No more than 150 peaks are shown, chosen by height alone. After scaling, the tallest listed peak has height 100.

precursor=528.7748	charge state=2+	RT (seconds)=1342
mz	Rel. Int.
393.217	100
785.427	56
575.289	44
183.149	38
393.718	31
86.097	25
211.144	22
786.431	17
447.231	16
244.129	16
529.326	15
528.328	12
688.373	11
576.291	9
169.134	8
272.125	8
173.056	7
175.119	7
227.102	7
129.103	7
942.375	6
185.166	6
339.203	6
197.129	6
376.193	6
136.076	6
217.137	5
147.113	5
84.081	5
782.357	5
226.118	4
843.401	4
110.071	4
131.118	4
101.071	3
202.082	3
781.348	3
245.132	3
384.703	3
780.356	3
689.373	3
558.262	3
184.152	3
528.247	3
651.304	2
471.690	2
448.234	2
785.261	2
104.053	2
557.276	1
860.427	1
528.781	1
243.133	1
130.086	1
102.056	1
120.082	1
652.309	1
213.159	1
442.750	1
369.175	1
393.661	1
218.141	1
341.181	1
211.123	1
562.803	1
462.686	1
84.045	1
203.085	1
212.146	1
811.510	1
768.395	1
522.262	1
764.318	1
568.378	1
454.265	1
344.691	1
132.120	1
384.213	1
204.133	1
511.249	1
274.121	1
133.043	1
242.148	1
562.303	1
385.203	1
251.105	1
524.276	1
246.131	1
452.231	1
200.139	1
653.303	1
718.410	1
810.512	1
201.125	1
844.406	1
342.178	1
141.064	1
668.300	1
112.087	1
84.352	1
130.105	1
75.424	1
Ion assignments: 175.119 y1, 376.193 y3, 447.231 y4, 575.289 y5, 688.373 y6, 344.691 y6++, 785.427 y7, 393.217 y7++, 442.750 y8++, 173.056 b2, 272.125 b3, 369.175 b4, 768.395 b8, 557.276 y5-H2O, 558.262 y5-NH3, 384.213 y7-H2O++, 384.703 y7-NH3++, 244.129 a3, 341.181 a4, 169.134 internal VP-CO, 183.149 internal PI-CO, 197.129 internal VP, 202.082 internal SN, 211.144 internal PI, 242.148 internal IQ, 339.203 internal PIQ, 84.045 Imm-Q-NH3, 86.097 Imm-L/I, 101.071 Imm-Q, 112.087 Imm-R-NH3, 184.152 internal PI-CO isotope, 203.085 internal SN isotope, 212.146 internal PI isotope, 245.132 a3 isotope, 385.203 y7-NH3++ isotope, 393.718 y7++ isotope, 448.234 y4 isotope, 576.291 y5 isotope, 689.373 y6 isotope, 786.431 y7 isotope
Best hit: N(deam)GVPIQASNR [confident, 98%]
Chemical formula: C43H73N15O16
Calculated mass: 1055.5360 Da
Error: -0.9 ppm
Explained intensity: 76%
Protein: Titin (PSYICH_LOCUS13344, A0A9P0D1M7)
Taxon: Psylliodes chrysocephalus
Neutral mass: 1055.535 Da
Order taken from the database: N1-G2

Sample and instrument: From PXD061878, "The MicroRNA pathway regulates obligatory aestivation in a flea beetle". The biological source of the sample is Psylliodes chrysocephalus. Sample conditions: material: whole body, adult females (pool of 4). The peptides come from proteins digested with trypsin. Tandem mass spectra were obtained on Q Exactive by means of HCD fragmentation.